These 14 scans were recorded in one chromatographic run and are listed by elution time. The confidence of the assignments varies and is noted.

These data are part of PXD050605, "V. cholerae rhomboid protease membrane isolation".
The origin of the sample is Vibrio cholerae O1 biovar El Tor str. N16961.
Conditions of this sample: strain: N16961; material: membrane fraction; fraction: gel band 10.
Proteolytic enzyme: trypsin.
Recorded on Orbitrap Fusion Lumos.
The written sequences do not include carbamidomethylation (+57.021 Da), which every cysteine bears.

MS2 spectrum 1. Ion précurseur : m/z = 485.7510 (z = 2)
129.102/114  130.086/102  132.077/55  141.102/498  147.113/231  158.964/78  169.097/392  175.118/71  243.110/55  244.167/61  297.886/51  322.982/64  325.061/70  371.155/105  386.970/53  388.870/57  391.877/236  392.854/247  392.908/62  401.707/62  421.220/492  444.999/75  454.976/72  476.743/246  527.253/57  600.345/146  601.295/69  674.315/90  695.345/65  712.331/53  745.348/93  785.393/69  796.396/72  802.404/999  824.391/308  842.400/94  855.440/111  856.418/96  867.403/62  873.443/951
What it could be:
* PASDRPAEK (near certain)
Modifications: none; Matched intensity: 66%; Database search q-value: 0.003; Protein match: RNA-binding protein Hfq (hfq, Q9KV11)
Peaks accounted for: 129.102 = y1-H2O, 130.086 = y1-NH3, 141.102 = a2, 147.113 = y1, 169.097 = b2, 371.155 = b4, 401.707 = y7++, 476.743 = precursor-H2O++, 527.253 = b5, 600.345 = y5, 695.345 = b7, 796.396 = a8, 802.404 = y7, 824.391 = b8, 855.440 = y8-H2O, 856.418 = y8-NH3, 873.443 = y8

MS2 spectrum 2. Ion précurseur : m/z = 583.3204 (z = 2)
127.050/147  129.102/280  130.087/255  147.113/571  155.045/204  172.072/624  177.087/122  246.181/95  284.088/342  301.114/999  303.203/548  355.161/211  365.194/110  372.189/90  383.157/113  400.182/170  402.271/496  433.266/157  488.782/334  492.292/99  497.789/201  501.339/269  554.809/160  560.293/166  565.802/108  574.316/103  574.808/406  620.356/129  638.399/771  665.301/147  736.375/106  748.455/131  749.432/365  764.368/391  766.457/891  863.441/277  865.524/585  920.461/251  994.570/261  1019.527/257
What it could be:
* GNEVQHVVGVK (near certain)
Modifications: none; Matched intensity: 91%; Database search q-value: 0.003; Protein match: Ubiquinol--cytochrome c reductase, cytochrome c1 (VC_0575, Q9KUE6); Cleavage: one end was not made by the enzyme
Peaks accounted for: 129.102 = y1-H2O, 130.087 = y1-NH3, 147.113 = y1, 155.045 = b2-NH3, 172.072 = b2, 246.181 = y2, 284.088 = b3-NH3, 301.114 = b3, 303.203 = y3, 365.194 = internal-VQH, 372.189 = a4, 383.157 = b4-NH3, 400.182 = b4, 402.271 = y4, 433.266 = y8++, 488.782 = y9-H2O++, 497.789 = y9++, 501.339 = y5, 554.809 = y10++, 574.316 = precursor-H2O++, 574.808 = precursor-NH3++, 638.399 = y6, 665.301 = b6, 736.375 = a7, 749.432 = y7-NH3, 764.368 = b7, 766.457 = y7, 863.441 = b8, 865.524 = y8, 920.461 = b9, 994.570 = y9, 1019.527 = b10

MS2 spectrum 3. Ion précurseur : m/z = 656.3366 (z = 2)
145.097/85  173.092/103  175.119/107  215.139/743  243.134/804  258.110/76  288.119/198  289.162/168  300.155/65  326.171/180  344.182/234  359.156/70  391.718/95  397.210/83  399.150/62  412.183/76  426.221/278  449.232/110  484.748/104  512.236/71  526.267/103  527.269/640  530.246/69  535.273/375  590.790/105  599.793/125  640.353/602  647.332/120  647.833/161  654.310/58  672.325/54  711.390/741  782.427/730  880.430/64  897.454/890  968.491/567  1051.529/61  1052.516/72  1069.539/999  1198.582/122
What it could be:
* LETADAALTHNR (near certain)
Modifications: none; Matched intensity: 98%; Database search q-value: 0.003; Protein match: P-type Zn(2+) transporter (VC_1033, Q9KT72); Cleavage: one end was not made by the enzyme
Peaks accounted for: 145.097 = internal-TA-CO, 173.092 = internal-TA, 175.119 = y1, 215.139 = a2, 243.134 = b2, 258.110 = internal-ADA, 288.119 = internal-TAD, 289.162 = y2, 326.171 = b3-H2O, 344.182 = b3, 359.156 = internal-TADA, 391.718 = y7++, 397.210 = b4-H2O, 426.221 = y3, 449.232 = y8++, 484.748 = y9++, 512.236 = b5-H2O, 526.267 = y10-H2O++, 527.269 = y4, 530.246 = b5, 535.273 = y10++, 590.790 = y11-H2O++, 599.793 = y11++, 640.353 = y5, 647.332 = precursor-H2O++, 647.833 = precursor-H2O++ isotope, 654.310 = b7-H2O, 672.325 = b7, 711.390 = y6, 782.427 = y7, 880.430 = y8-NH3, 897.454 = y8, 968.491 = y9, 1051.529 = y10-H2O, 1052.516 = y10-NH3, 1069.539 = y10, 1198.582 = y11

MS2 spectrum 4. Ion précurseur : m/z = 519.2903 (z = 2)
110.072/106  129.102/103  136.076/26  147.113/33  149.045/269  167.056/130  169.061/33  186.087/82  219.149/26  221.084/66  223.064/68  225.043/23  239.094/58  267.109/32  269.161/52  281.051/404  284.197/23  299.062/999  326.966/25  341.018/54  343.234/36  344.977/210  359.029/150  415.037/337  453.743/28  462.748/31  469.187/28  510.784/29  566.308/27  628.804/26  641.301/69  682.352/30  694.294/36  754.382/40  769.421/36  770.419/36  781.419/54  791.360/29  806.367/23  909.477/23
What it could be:
* KQVADGVAHI (very likely)
Modifications: none; Matched intensity: 9%; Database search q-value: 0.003; Protein match: Small ribosomal subunit protein uS11 (rpsK, P66367); Cleavage: one end was not made by the enzyme
Peaks accounted for: 110.072 = imm. H, 269.161 = y2, 453.743 = b9++, 682.352 = y7, 769.421 = b8, 770.419 = b8 isotope, 781.419 = y8, 909.477 = y9

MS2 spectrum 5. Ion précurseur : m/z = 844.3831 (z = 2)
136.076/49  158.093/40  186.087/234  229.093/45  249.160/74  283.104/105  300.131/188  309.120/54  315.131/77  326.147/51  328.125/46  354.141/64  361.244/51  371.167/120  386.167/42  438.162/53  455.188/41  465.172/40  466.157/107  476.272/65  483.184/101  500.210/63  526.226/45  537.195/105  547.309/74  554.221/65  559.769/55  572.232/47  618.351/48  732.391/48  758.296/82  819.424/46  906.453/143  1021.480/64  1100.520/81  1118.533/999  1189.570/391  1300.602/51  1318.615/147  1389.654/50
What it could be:
* YLTGATN[+0.9840]AQQTSM[+15.9949]ER (long shot)
* YLTGATNAQ[+0.9840]QTSM[+15.9949]ER (long shot)
* YLTGATNAQQ[+0.9840]TSM[+15.9949]ER (long shot)
Peaks accounted for for the leading candidate: 136.076 = imm. Y, 158.093 = y1-NH3, 249.160 = a2

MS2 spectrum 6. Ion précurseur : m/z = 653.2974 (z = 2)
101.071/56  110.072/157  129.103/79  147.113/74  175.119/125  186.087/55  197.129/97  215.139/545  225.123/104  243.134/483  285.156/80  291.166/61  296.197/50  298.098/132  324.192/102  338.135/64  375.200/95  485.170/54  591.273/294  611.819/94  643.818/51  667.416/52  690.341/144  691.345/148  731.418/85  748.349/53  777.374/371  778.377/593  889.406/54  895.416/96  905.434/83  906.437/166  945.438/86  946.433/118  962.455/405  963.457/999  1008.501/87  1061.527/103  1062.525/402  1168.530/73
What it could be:
* HCIFNN[+0.9840]EVGSK (toss-up)
* HCIFN[+0.9840]NEVGSK (toss-up)
Protein match: Lipoprotein (VC_A0125, Q9KN40)
Peaks accounted for for the leading candidate: 110.072 = imm. H, 129.103 = y1-H2O, 147.113 = y1, 291.166 = y3, 298.098 = b2, 748.349 = y7, 895.416 = y8, 1008.501 = y9, 1168.530 = y10

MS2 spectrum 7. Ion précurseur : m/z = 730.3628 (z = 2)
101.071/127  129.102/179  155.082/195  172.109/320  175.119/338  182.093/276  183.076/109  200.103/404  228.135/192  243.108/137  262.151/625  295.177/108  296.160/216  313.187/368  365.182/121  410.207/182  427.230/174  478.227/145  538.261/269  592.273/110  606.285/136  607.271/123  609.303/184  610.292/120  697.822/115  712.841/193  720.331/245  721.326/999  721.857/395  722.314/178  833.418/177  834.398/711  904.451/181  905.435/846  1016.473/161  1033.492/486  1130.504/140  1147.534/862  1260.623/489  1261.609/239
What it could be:
* QALNQAINETN[+0.9840]SR (very likely)
Modifications: deamidation on N11; Matched intensity: 69%; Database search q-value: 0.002; Protein match: MSHA biogenesis protein MshL (VC_0402, Q9KUV9)
Peaks accounted for: 101.071 = a1, 172.109 = a2, 175.119 = y1, 182.093 = b2-H2O, 183.076 = b2-NH3, 200.103 = b2, 228.135 = internal-LN, 243.108 = internal-NQ, 262.151 = y2, 295.177 = b3-H2O, 296.160 = b3-NH3, 313.187 = b3, 410.207 = b4-NH3, 427.230 = b4, 478.227 = y4, 538.261 = b5-NH3, 607.271 = y5, 609.303 = b6-NH3, 834.398 = y7, 905.435 = y8, 1016.473 = y9-NH3, 1033.492 = y9, 1130.504 = y10-NH3, 1147.534 = y10, 1260.623 = y11

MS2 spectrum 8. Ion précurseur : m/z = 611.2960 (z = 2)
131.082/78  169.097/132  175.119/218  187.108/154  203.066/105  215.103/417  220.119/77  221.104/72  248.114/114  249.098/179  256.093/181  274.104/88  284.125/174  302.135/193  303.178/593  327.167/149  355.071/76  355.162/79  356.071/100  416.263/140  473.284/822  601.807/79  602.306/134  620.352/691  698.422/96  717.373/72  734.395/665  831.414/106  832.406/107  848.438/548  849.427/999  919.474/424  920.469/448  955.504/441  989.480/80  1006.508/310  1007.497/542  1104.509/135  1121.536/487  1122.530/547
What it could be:
* VDSAN[+0.9840]NFGIGAR (very likely)
* VDSANNFGIGAR via the M+1 peak (long shot)
Modifications: deamidation on N5; Matched intensity: 57%; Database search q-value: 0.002; Protein match: Porin, putative (VC_1854, Q9KQZ3)
Peaks accounted for for the leading candidate: 175.119 = y1, 187.108 = a2, 203.066 = internal-DS, 215.103 = b2, 256.093 = internal-DSA-H2O, 274.104 = internal-DSA, 284.125 = b3-H2O, 302.135 = b3, 303.178 = y3, 355.162 = b4-H2O, 416.263 = y4, 473.284 = y5, 620.352 = y6, 717.373 = y7-NH3, 734.395 = y7, 849.427 = y8, 989.480 = y10-H2O, 1007.497 = y10, 1104.509 = y11-H2O

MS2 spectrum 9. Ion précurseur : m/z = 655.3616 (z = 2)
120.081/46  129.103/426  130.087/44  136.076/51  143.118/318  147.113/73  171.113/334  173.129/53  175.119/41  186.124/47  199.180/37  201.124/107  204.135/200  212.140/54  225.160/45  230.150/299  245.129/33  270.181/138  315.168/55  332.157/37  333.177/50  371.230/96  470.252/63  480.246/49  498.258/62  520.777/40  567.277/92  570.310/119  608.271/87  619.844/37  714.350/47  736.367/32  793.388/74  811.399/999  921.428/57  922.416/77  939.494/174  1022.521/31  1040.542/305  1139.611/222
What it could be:
* AVVTKPFSFEGK (near certain)
Modifications: none; Matched intensity: 91%; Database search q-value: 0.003; Protein match: Cell division protein FtsZ (ftsZ, Q9KPH1); Cleavage: one end was not made by the enzyme
Peaks accounted for: 120.081 = imm. F, 129.103 = y1-H2O, 130.087 = y1-NH3, 143.118 = a2, 147.113 = y1, 171.113 = b2, 173.129 = internal-VT-CO, 186.124 = y2-H2O, 201.124 = internal-VT, 204.135 = y2, 212.140 = internal-TK-H2O, 230.150 = internal-TK, 245.129 = internal-PF, 270.181 = b3, 315.168 = y3-H2O, 333.177 = y3, 371.230 = b4, 470.252 = y8++, 480.246 = y4, 520.777 = y9++, 567.277 = y5, 570.310 = y10++, 608.271 = internal-PFSFE, 619.844 = y11++, 714.350 = y6, 793.388 = y7-H2O, 811.399 = y7, 939.494 = y8, 1040.542 = y9, 1139.611 = y10

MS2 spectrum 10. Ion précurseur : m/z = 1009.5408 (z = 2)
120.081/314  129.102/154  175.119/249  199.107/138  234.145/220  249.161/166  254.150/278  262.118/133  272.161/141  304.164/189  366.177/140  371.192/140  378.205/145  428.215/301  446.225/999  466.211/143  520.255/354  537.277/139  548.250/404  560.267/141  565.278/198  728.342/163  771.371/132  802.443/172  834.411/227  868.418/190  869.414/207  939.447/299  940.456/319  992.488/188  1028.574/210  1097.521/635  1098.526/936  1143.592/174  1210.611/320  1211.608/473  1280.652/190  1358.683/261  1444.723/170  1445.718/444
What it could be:
* SVVEPLLHDTGPLGDLTVR (long shot)
* YITILNHAELM[+15.9949]ELAGVSK (long shot)
* KLGRAGEQWVIGYEQQR (long shot)
Peaks accounted for for the leading candidate: 175.119 = y1, 537.277 = b10-H2O++, 802.443 = y15++, 1028.574 = y10, 1143.592 = y11, 1280.652 = y12

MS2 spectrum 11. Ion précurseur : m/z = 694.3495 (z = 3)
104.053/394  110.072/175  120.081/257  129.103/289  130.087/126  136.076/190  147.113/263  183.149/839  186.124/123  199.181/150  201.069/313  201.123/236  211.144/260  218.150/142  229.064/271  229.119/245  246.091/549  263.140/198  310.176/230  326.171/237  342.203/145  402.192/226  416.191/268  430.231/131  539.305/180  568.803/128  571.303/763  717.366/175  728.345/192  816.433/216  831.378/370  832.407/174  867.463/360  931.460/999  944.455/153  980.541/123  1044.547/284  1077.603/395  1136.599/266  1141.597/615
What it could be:
* AEDHQIHLPDEVAFFIAK via the M+1 peak (likely)
Peaks accounted for: 110.072 = imm. H, 120.081 = imm. F, 129.103 = y1-H2O, 130.087 = y1-NH3, 147.113 = y1, 201.123 = y2-NH3, 218.150 = y2, 326.171 = internal-LPD, 416.191 = b7++, 568.803 = y10++, 728.345 = b13++, 831.378 = b7, 944.455 = b8, 1136.599 = y10

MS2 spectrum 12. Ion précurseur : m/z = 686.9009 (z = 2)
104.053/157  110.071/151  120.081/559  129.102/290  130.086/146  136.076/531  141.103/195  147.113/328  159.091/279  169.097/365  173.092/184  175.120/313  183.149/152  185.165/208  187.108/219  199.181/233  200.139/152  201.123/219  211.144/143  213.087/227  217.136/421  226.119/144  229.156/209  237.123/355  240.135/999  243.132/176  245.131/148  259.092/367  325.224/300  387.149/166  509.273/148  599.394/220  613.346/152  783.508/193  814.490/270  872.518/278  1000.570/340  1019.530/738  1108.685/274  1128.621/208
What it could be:
* TYPDLALTIIPR (long shot)
Peaks accounted for: 136.076 = imm. Y, 175.120 = y1, 237.123 = a2, 599.394 = y5, 783.508 = y7, 1108.685 = y10

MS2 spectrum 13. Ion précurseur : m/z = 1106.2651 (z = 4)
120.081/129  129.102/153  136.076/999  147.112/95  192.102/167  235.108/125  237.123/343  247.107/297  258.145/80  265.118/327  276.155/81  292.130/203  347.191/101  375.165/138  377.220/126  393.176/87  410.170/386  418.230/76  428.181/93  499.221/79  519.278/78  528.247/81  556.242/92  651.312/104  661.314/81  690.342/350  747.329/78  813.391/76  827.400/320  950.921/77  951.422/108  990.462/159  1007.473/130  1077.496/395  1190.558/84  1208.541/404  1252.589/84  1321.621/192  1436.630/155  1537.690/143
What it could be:
* YTYAGIGGTYGEVTYGKNDGALGVITDFTDIMSYHGNTAAEK via the M+1 peak (very likely)
Modifications: none; Matched intensity: 91%
Peaks accounted for: 120.081 = imm. F, 129.102 = y1-H2O, 136.076 = imm. Y, 147.112 = y1, 235.108 = internal-YA, 237.123 = a2, 247.107 = b2-H2O, 258.145 = y2-H2O, 265.118 = b2, 276.155 = y2, 292.130 = internal-YAG, 347.191 = y3, 393.176 = internal-TYAG, 410.170 = b3-H2O, 418.230 = y4, 428.181 = b3, 499.221 = b4, 519.278 = y5, 528.247 = a5, 556.242 = b5, 651.312 = b6-H2O, 661.314 = y12++, 690.342 = y7, 827.400 = y8, 950.921 = y17++, 951.422 = y17++ isotope, 990.462 = y9, 1007.473 = y18++, 1077.496 = y10, 1208.541 = y11, 1252.589 = b25-NH3++, 1321.621 = y12, 1436.630 = y13, 1537.690 = y14

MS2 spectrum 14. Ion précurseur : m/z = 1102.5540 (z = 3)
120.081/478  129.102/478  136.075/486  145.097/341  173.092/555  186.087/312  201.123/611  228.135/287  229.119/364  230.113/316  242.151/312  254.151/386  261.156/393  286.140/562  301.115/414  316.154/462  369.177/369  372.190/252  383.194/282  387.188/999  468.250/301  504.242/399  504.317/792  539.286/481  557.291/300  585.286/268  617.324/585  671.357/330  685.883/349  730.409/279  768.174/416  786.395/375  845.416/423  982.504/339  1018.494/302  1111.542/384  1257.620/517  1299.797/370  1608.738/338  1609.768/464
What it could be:
* ATVDLGLNADIALGN[+0.9840]GTVSTYFQHDILNENK via the M+1 peak (toss-up)
* ATVDLGLNADIALGDGTVSTYFQHDILNENK via the M+1 peak (long shot)
* ATVDLGLNADIALGNGTVSTYFQHDILNENK via the M+2 peak (long shot)
Peaks accounted for for the leading candidate: 120.081 = imm. F, 129.102 = y1-H2O, 136.075 = imm. Y, 145.097 = a2, 173.092 = b2, 186.087 = internal-NA, 201.123 = internal-TV, 228.135 = internal-LN, 229.119 = internal-DL, 242.151 = internal-ALG, 254.151 = b3-H2O, 261.156 = y2, 286.140 = internal-DLG, 301.115 = internal-NAD, 369.177 = b4-H2O, 372.190 = y3-H2O, 387.188 = b4, 504.242 = y4, 539.286 = b6-H2O, 557.291 = b6, 617.324 = y5, 730.409 = y6, 845.416 = y14-H2O++, 982.504 = y8, 1111.542 = y20++, 1257.620 = y10